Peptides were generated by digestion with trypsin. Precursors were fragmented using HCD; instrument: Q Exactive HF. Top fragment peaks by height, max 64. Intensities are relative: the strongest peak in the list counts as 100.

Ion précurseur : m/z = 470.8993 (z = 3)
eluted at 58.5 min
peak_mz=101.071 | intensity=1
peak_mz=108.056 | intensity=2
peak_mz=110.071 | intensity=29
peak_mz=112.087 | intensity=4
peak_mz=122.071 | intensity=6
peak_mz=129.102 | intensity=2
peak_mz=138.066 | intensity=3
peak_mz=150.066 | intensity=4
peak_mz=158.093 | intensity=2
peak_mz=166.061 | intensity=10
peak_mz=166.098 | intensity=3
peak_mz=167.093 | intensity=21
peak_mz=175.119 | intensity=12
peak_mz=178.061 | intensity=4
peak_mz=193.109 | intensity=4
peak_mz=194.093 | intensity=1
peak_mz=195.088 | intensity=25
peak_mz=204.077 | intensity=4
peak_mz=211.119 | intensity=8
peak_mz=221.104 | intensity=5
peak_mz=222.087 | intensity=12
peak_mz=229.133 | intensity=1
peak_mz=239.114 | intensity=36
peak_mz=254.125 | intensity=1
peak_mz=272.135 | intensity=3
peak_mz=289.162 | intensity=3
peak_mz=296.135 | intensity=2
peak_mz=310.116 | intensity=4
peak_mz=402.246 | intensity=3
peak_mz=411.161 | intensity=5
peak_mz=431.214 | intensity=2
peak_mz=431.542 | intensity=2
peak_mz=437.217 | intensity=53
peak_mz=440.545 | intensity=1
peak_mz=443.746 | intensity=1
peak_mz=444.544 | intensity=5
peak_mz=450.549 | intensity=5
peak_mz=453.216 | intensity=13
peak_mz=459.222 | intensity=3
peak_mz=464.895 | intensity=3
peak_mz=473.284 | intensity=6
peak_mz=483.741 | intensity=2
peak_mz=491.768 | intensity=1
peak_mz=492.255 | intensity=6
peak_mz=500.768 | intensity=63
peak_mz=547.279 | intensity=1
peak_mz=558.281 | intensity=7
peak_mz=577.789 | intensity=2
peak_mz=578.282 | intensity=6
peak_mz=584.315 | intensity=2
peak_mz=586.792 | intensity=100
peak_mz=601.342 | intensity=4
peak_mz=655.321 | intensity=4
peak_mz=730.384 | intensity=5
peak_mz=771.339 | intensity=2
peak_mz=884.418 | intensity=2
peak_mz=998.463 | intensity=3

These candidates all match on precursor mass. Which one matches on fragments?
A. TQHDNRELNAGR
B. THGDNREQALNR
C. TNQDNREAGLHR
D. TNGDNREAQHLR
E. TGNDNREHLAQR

B
b and y ions matched: 2 for A, 14 for B, 2 for C, 2 for D and 2 for E.

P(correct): 0.99
Peaks accounted for:
101.071 imm Q
110.071 imm H
112.087 imm R-NH3
158.093 y1-NH3
167.093 HG-CO internal
175.119 y1
195.088 HG internal
211.119 a2
221.104 b2-H2O
239.114 b2
272.135 y2-NH3
289.162 y2
296.135 b3
310.116 HGD internal
402.246 y3
411.161 b4
437.217 y11³⁺
443.746 y7²⁺
464.895 prec-H2O³⁺
473.284 y4
491.768 y8-H2O²⁺
492.255 y8-NH3²⁺
500.768 y8²⁺
558.281 y9²⁺
577.789 y10-H2O²⁺
578.282 y10-NH3²⁺
584.315 y5-NH3
586.792 y10²⁺
601.342 y5
655.321 y11²⁺
730.384 y6